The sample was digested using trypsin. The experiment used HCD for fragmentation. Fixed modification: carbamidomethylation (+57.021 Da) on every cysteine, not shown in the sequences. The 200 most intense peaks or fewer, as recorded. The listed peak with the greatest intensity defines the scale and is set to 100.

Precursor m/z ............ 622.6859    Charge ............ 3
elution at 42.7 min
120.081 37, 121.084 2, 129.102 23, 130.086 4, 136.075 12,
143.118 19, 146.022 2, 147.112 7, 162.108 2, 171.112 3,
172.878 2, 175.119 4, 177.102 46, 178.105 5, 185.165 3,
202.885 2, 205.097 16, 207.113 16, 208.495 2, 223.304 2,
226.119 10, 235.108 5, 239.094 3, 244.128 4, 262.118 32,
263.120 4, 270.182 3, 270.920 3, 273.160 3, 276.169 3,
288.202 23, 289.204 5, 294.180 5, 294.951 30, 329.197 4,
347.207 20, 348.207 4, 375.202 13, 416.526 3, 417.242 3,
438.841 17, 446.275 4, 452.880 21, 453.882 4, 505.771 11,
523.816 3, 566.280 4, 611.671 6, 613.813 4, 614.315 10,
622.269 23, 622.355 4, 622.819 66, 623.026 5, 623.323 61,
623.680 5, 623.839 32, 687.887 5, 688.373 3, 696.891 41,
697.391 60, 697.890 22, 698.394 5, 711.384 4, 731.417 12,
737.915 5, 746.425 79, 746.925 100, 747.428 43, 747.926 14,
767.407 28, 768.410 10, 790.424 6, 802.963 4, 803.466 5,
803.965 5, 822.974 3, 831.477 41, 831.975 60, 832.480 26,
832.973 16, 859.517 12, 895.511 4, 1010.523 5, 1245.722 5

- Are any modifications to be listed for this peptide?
  The answer is no.

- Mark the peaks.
  120.081 = immonium F, 121.084 = immonium F M+1, 143.118 = int GI-CO, 171.112 = int GI, 175.119 = y1, 177.102 = a2, 178.105 = a2 M+1, 205.097 = b2, 207.113 = int FS-CO, 235.108 = int FS, 262.118 = b3, 263.120 = b3 M+1, 270.182 = int GIV, 288.202 = y2, 289.204 = y2 M+1, 347.207 = a4, 348.207 = a4 M+1, 375.202 = b4, 417.242 = y3, 687.887 = y11-H2O²⁺, 688.373 = y11-NH3²⁺, 696.891 = y11²⁺, 697.391 = y11²⁺ M+1, 697.890 = y11²⁺ M+2, 698.394 = y11²⁺ M+3, 731.417 = y5, 737.915 = y12-NH3²⁺, 746.425 = y12²⁺, 746.925 = y12²⁺ M+1, 747.428 = y12²⁺ M+2, 747.926 = y12²⁺ M+3, 802.963 = y13²⁺, 803.466 = y13²⁺ M+1, 803.965 = y13²⁺ M+2, 831.477 = y14²⁺, 831.975 = y14²⁺ M+1, 832.480 = y14²⁺ M+2, 859.517 = y6

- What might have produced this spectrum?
  GFGIVFSNGKKWKEIR
Match probability: 0.99
Could also be: n/a

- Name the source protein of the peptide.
  Cytochrome P450 2C9 (CYP2C9, P11712), residues 109 to 124.

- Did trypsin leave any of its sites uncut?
  The enzyme failed to cut after K10, K11 and K13, giving a count of 3.